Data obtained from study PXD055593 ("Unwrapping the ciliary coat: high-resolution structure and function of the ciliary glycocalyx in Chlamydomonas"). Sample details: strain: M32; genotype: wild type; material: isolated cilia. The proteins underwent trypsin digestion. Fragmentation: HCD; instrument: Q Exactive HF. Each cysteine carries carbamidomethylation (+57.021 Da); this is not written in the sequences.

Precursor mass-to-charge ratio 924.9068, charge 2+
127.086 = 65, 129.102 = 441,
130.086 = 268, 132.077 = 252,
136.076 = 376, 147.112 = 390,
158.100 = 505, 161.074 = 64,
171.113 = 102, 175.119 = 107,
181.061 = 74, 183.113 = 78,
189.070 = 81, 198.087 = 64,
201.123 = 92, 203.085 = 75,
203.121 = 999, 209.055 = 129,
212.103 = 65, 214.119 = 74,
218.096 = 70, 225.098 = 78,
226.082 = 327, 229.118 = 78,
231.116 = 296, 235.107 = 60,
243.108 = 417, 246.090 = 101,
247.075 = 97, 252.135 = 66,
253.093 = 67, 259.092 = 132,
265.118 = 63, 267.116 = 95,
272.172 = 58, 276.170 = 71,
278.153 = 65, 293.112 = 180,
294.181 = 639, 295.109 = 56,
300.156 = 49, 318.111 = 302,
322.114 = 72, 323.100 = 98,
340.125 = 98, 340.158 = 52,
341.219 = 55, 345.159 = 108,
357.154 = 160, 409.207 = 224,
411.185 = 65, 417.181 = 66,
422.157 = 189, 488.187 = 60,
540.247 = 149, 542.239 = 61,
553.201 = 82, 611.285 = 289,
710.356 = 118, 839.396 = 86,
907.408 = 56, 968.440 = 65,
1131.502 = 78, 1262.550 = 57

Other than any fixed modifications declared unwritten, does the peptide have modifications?
Nope.

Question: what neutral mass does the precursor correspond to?
(m/z − 1.00728) × 2 = 1847.799 Da.

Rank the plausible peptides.
MVNQNMYEEVAMDFK
Reliability: 0.99

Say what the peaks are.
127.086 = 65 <unknown>, 129.102 = 441 <y(1)-H2O+>,
130.086 = 268 <y(1)-NH3+>, 132.077 = 252 <unknown>,
136.076 = 376 <imm. Y>, 147.112 = 390 <y(1)+>,
158.100 = 505 <unknown>, 161.074 = 64 <unknown>,
171.113 = 102 <internal VA>, 175.119 = 107 <unknown>,
181.061 = 74 <unknown>, 183.113 = 78 <unknown>,
189.070 = 81 <unknown>, 198.087 = 64 <unknown>,
201.123 = 92 <internal EV-CO>, 203.085 = 75 <internal AM>,
203.121 = 999 <a(2)+>, 209.055 = 129 <unknown>,
212.103 = 65 <unknown>, 214.119 = 74 <internal VN>,
218.096 = 70 <internal NM-CO>, 225.098 = 78 <unknown>,
226.082 = 327 <unknown>, 229.118 = 78 <internal EV>,
231.116 = 296 <b(2)+>, 235.107 = 60 <unknown>,
243.108 = 417 <internal NQ>, 246.090 = 101 <internal NM>,
247.075 = 97 <internal MD>, 252.135 = 66 <unknown>,
253.093 = 67 <unknown>, 259.092 = 132 <internal EE>,
265.118 = 63 <internal YE-CO>, 267.116 = 95 <internal MY-CO>,
272.172 = 58 <unknown>, 276.170 = 71 <y(2)-H2O+>,
278.153 = 65 <unknown>, 293.112 = 180 <internal YE>,
294.181 = 639 <y(2)+>, 295.109 = 56 <internal MY>,
300.156 = 49 <internal EVA>, 318.111 = 302 <internal AMD>,
322.114 = 72 <unknown>, 323.100 = 98 <unknown>,
340.125 = 98 <unknown>, 340.158 = 52 <unknown>,
341.219 = 55 <unknown>, 345.159 = 108 <b(3)+>,
357.154 = 160 <internal NQN>, 409.207 = 224 <y(3)+>,
411.185 = 65 <unknown>, 417.181 = 66 <internal VAMD>,
422.157 = 189 <internal YEE>, 488.187 = 60 <unknown>,
540.247 = 149 <y(4)+>, 542.239 = 61 <unknown>,
553.201 = 82 <unknown>, 611.285 = 289 <y(5)+>,
710.356 = 118 <y(6)+>, 839.396 = 86 <y(7)+>,
907.408 = 56 <unknown>, 968.440 = 65 <y(8)+>,
1131.502 = 78 <y(9)+>, 1262.550 = 57 <y(10)+>

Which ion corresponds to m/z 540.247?
m/z 540.247 corresponds to y(4)+, i.e. the last 4 residues (MDFK), charge 1+.